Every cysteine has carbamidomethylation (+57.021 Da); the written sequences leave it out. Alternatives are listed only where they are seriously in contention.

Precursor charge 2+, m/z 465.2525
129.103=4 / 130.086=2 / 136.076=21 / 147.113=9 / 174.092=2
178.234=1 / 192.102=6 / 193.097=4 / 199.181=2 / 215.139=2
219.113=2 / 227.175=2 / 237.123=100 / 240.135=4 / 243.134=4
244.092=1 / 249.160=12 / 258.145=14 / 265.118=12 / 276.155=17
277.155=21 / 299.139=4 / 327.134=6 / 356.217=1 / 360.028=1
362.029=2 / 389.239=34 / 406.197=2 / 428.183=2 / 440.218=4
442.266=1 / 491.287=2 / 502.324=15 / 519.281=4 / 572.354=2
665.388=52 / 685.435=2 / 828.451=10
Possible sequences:
#1 TYYIIEK | 50%
#2 TYYLLEK | 50%
I/L variants: identical fragment masses.
Measured neutral mass: 928.490 Da
Fragment assignments under the best match: y1 (147.113), y2 (276.155), y3 (389.239), y4 (502.324), y5 (665.388), y6 (828.451), b2 (265.118), b3 (428.183), y1-H2O (129.103), y1-NH3 (130.086), y2-H2O (258.145), a2 (237.123), int II-CO (199.181), int IE-CO (215.139), int II (227.175), int IE (243.134), int YI-CO (249.160), int YI (277.155), int YY-CO (299.139), int YY (327.134), int IIE (356.217), int YYI (440.218), int YIIE (519.281), Y immonium (136.076)

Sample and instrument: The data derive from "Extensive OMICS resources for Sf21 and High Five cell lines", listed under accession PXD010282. The study's record names Spodoptera frugiperda and Trichoplusia ni. Conditions of this sample: strain: High Five; material: cells; extract: tryptic peptides, high pH reversed-phase prefractionated; method: MaxQuant Andromeda peak list, HCD FTMS. Protease for the digest: trypsin. Where isotope peaks gave a fragment's charge, it was converted to its singly charged m/z.